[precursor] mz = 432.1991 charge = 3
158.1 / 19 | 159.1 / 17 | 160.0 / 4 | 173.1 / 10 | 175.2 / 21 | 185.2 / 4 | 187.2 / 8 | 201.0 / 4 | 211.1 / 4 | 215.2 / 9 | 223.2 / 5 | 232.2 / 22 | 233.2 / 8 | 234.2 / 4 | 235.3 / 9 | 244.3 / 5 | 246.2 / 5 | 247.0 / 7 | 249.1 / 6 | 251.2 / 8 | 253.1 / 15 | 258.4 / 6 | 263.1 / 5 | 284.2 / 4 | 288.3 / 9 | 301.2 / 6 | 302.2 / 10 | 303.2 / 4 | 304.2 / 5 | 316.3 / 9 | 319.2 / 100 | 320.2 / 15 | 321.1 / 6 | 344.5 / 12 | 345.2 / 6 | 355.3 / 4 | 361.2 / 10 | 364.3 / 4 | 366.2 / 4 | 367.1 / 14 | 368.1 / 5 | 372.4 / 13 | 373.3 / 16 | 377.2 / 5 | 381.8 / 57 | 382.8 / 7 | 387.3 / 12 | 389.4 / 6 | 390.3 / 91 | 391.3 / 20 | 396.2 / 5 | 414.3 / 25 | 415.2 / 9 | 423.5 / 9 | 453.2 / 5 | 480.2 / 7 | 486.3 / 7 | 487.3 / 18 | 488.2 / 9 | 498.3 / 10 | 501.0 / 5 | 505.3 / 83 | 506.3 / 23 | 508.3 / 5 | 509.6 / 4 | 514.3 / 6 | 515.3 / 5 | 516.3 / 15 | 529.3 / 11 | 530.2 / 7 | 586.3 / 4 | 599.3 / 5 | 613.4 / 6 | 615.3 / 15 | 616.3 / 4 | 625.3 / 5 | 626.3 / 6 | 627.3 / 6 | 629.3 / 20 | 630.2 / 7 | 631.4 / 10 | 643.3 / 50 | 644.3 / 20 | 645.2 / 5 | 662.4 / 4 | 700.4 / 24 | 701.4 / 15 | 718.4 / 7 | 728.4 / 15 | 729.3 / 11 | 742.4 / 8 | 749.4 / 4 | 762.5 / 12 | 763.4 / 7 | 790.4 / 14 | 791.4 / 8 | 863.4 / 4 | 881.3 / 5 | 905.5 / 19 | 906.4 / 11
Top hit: YLHDGGFDASGR (confidence 0.99)
Modified residues: none; Calculated mass: 1293.5738 Da; Precursor error: +1.3 ppm; Backbone bonds with an ion: 9 of 11; Stretches of unproven order: Y1-H3
Ion assignments: {"175.2": "y1", "232.2": "y2", "319.2": "y3", "390.3": "y4", "505.3": "y5", "253.1": "y5^2", "355.3": "y7^2", "881.3": "y9", "414.3": "b3", "529.3": "b4", "586.3": "b5", "643.3": "b6", "790.4": "b7", "905.5": "b8", "158.1": "y1-17", "215.2": "y2-17", "301.2": "y3-18", "302.2": "y3-17", "487.3": "y5-18", "625.3": "b6-18", "391.3": "y4 13C", "415.2": "b3 13C", "506.3": "y5 13C", "644.3": "b6 13C", "791.4": "b7 13C", "906.4": "b8 13C"}

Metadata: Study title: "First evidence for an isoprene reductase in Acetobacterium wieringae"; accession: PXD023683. Recorded for this sample: organism: enrichment culture (Acetobacterium wieringae and Comamonas sp.); material: cells; medium: H2/bicarbonate minimal medium; treatment: no isoprene; time: 10 days. The sample was digested using trypsin. Peptides were fragmented with HCD and the spectra were recorded on Orbitrap Fusion Lumos. Fragment m/z values are accurate only to about 0.5.